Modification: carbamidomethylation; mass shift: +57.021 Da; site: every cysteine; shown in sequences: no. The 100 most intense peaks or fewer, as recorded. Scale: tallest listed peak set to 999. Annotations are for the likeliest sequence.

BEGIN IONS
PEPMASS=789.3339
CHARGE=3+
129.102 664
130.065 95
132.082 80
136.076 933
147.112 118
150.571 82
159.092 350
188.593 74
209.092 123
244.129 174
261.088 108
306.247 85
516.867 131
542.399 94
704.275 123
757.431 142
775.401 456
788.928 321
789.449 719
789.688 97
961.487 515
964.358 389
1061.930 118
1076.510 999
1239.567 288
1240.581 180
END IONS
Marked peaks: 147.112 = y1 | 775.401 = y7 | 961.487 = y8 | 1076.510 = y9 | 1239.567 = y10 | 1061.930 = y17^2 | 244.129 = b2 | 704.275 = b6 | 964.358 = b8 | 129.102 = y1-18 | 261.088 = int(ME) | 136.076 = imm(Y) | 159.092 = imm(W) | 1240.581 = y10 13C
Interpretation: DKTEDDMEYYDWNNNASKK
Est. probability: 90%
Mods: none
Formula: C100H144N26O39S
Calculated monoisotopic mass: 2364.9805 Da
Precursor mass error: -0.3 ppm
Share of listed intensity explained: 73%
Cleavages seen: 8 of 18
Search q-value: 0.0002
Source protein: 28S ribosomal protein S35, mitochondrial (LOC113508990, A0A7E5X5V2)
Residues: 254-272
Species: Trichoplusia ni
Precursor neutral mass: 2364.980 Da
Residues whose order the peaks leave open: D1-K2, T3-D6, M7-E8, N13-K18

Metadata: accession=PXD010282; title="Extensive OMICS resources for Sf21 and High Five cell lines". Organisms in this study: Spodoptera frugiperda and Trichoplusia ni. Sample details: strain: High Five; material: cells; extract: tryptic peptides, high pH reversed-phase prefractionated; method: MaxQuant Andromeda peak list, HCD FTMS. The proteins were cleaved with trypsin. Fragment peaks have been charge-reduced to 1+ wherever their charge could be determined.